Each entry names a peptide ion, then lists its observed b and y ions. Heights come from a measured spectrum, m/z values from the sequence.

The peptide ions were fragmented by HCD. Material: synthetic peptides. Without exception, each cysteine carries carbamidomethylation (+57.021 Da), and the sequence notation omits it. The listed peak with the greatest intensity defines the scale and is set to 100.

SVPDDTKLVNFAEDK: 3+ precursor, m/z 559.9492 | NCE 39
[262.140, 100.00] "y2"
[723.331, 70.41] "y6"
[462.219, 69.09] "y4"
[147.113, 67.63] "y1"
[822.399, 62.45] "y7"
[187.108, 54.00] "b2"
[935.483, 53.76] "y8"
[609.288, 47.49] "y5"
[391.182, 35.33] "y3"
[697.844, 14.72] "y12^2+"
[582.817, 13.85] "y10^2+"
[1063.578, 12.49] "y9"
[532.293, 12.42] "y9^2+"
[746.370, 8.72] "y13^2+"
[640.330, 8.19] "y11^2+"
[1164.626, 5.51] "y10"
[1394.680, 2.92] "y12"
[1279.653, 2.57] "y11"
[856.441, 1.73] "b8"
[305.148, 1.33] "y5^2+"

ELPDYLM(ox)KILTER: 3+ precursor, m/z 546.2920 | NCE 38
[518.293, 100.00] "y4"
[631.377, 59.33] "y5"
[759.472, 44.68] "y6"
[405.209, 39.40] "y3"
[175.119, 28.52] "y1"
[697.871, 23.28] "y11^2+"
[649.345, 19.71] "y10^2+"
[591.831, 19.04] "y9^2+"
[906.508, 14.45] "y7"
[453.758, 13.24] "y7^2+"
[243.134, 11.49] "b2"
[510.300, 10.96] "y8^2+"
[304.162, 7.48] "y2"
[1019.592, 5.11] "y8"
[380.240, 4.23] "y6^2+"
[1182.655, 2.40] "y9"
[1297.682, 1.39] "y10"
[259.650, 0.68] "y4^2+"
[316.192, 0.65] "y5^2+"

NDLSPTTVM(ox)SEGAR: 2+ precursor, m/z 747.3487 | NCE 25
[1064.504, 100.00] "y10"
[532.756, 51.51] "y10^2+"
[343.161, 50.54] "b3"
[430.193, 46.95] "b4"
[1151.536, 39.16] "y11"
[230.077, 29.98] "b2"
[576.272, 17.60] "y11^2+"
[666.288, 8.97] "y6"
[866.404, 6.68] "y8"
[765.356, 6.55] "y7"
[632.814, 4.48] "y12^2+"
[519.252, 4.17] "y5"
[967.451, 4.05] "y9"
[1264.620, 3.65] "y12"
[303.178, 3.39] "y3"
[729.341, 3.16] "b7"
[175.119, 1.20] "y1"
[628.294, 1.17] "b6"
[828.410, 1.04] "b8"
[432.220, 0.93] "y4"
[527.246, 0.87] "b5"
[484.229, 0.71] "y9^2+"
[975.445, 0.57] "b9"
[690.327, 0.48] "y13^2+"
[246.156, 0.38] "y2"
[1191.520, 0.35] "b11"
[433.705, 0.18] "y8^2+"
[1062.477, 0.16] "b10"

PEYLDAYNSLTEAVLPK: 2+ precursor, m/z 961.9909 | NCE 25
[244.166, 100.00] "y2"
[390.166, 59.77] "b3"
[357.250, 51.03] "y3"
[1420.732, 47.78] "y13"
[227.103, 46.07] "b2"
[1071.604, 45.53] "y10"
[1234.668, 41.65] "y11"
[618.277, 40.33] "b5"
[1305.705, 33.37] "y12"
[503.250, 28.17] "b4"
[689.314, 27.42] "b6"
[957.562, 25.00] "y9"
[852.377, 20.48] "b7"
[757.445, 18.47] "y7"
[1533.816, 17.47] "y14"
[1679.816, 12.72] "b15"
[1566.732, 11.94] "b14"
[527.355, 10.28] "y5"
[1696.879, 9.72] "y15"
[966.420, 8.84] "b8"
[1166.536, 8.53] "b10"
[1467.664, 8.50] "b13"
[848.943, 7.93] "y15^2+"
[147.113, 7.92] "y1"
[456.318, 7.32] "y4"
[656.398, 6.98] "y6"
[767.412, 5.24] "y14^2+"

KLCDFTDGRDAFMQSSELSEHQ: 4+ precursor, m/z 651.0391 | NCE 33
[713.825, 100.00] "b12^2+"
[284.135, 61.67] "y2"
[500.210, 59.42] "y4"
[613.294, 48.56] "y5"
[779.345, 45.83] "b13^2+"
[147.076, 38.84] "y1"
[640.290, 32.54] "b11^2+"
[742.337, 26.44] "y6"
[829.369, 21.08] "y7"
[916.401, 20.14] "y8"
[843.374, 14.78] "b14^2+"
[413.178, 12.55] "y3"
[880.387, 11.58] "b7"
[517.244, 10.19] "b4"
[765.360, 8.61] "b6"
[604.772, 8.25] "b10^2+"
[242.186, 6.86] "b2"
[547.258, 6.14] "b9^2+"
[307.151, 5.08] "y5^2+"
[701.315, 4.56] "b18^3+"
[886.890, 3.88] "b15^2+"
[664.312, 3.59] "b5"
[402.217, 3.58] "b3"
[994.927, 3.12] "b17^2+"
[440.697, 3.04] "b7^2+"
[250.609, 1.86] "y4^2+"
[383.184, 1.20] "b6^2+"
[730.326, 1.15] "b19^3+"
[415.188, 1.05] "y7^2+"
[458.704, 0.84] "y8^2+"

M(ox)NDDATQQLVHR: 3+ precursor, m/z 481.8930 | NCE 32
[411.246, 100.00] "y3"
[524.330, 84.28] "y4"
[652.389, 68.80] "y5"
[312.178, 64.65] "y2"
[175.119, 61.33] "y1"
[780.448, 19.58] "y6"
[563.177, 18.86] "b5"
[492.139, 17.63] "b4"
[476.770, 16.44] "y8^2+"
[441.251, 16.14] "y7^2+"
[262.086, 11.35] "b2"
[591.797, 10.93] "y10^2+"
[534.283, 10.53] "y9^2+"
[881.495, 10.28] "y7"
[377.113, 7.48] "b3"
[206.127, 6.39] "y3^2+"
[648.818, 6.25] "y11^2+"
[664.224, 5.93] "b6"
[262.669, 5.51] "y4^2+"
[156.593, 5.44] "y2^2+"
[390.727, 5.33] "y6^2+"
[326.698, 4.01] "y5^2+"
[792.283, 2.45] "b7"
[952.532, 2.42] "y8"
[1067.559, 1.82] "y9"
[920.341, 1.55] "b8"

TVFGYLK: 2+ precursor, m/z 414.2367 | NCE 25
[627.350, 100.00] "y5"
[201.123, 21.95] "b2"
[480.282, 9.07] "y4"
[260.197, 5.91] "y2"
[726.419, 4.45] "y6"
[147.113, 2.39] "y1"
[423.260, 2.34] "y3"
[314.179, 2.05] "y5^2+"
[363.713, 1.21] "y6^2+"

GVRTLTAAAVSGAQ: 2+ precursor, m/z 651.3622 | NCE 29
[147.076, 100.00] "y1"
[841.489, 40.38] "b9"
[940.557, 39.89] "b10"
[362.167, 37.67] "y4"
[218.114, 30.13] "y2"
[1155.648, 29.44] "b13"
[421.248, 29.05] "b9^2+"
[1027.589, 19.12] "b11"
[275.135, 15.94] "y3"
[770.452, 15.86] "b8"
[1084.611, 14.86] "b12"
[470.782, 12.09] "b10^2+"
[385.730, 10.72] "b8^2+"
[461.235, 8.01] "y5"
[699.415, 6.35] "b7"
[532.273, 4.16] "y6"
[628.378, 4.06] "b6"
[514.298, 3.81] "b11^2+"
[527.330, 3.61] "b5"
[542.809, 3.21] "b12^2+"
[313.198, 2.06] "b3"
[414.246, 1.60] "b4"
[603.310, 1.34] "y7"
[578.328, 1.29] "b13^2+"
[350.211, 0.86] "b7^2+"
[674.347, 0.59] "y8"
[775.394, 0.42] "y9"
[1145.627, 0.41] "y12"
[157.097, 0.36] "b2"

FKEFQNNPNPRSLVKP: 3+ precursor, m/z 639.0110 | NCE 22
[900.481, 100.00] "b15^2+"
[116.071, 46.34] "y1"
[836.434, 44.97] "b14^2+"
[820.431, 38.79] "y14^2+"
[276.171, 11.68] "b2"
[755.910, 10.64] "y13^2+"
[244.166, 4.71] "y2"
[504.303, 4.50] "y9^2+"
[786.900, 4.13] "b13^2+"
[682.376, 4.05] "y12^2+"
[405.213, 4.03] "b3"
[618.346, 2.84] "y11^2+"
[680.340, 1.82] "b5"
[560.265, 1.51] "b9^2+"

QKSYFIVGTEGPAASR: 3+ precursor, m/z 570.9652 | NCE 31
[558.299, 100.00] "y6"
[845.411, 68.07] "y9"
[501.278, 52.25] "y5"
[687.342, 34.81] "y7"
[251.143, 18.46] "y5^2+"
[788.390, 17.00] "y8"
[944.480, 15.93] "y10"
[767.409, 15.56] "b6"
[404.225, 10.83] "y4"
[654.325, 9.86] "b5"
[333.188, 9.71] "y3"
[262.151, 9.65] "y2"
[175.119, 5.95] "y1"
[866.477, 4.97] "b7"
[279.653, 4.96] "y6^2+"
[923.499, 1.85] "b8"
[257.161, 1.68] "b2"
[394.698, 1.52] "y8^2+"
[472.743, 1.15] "y10^2+"
[384.208, 1.03] "b6^2+"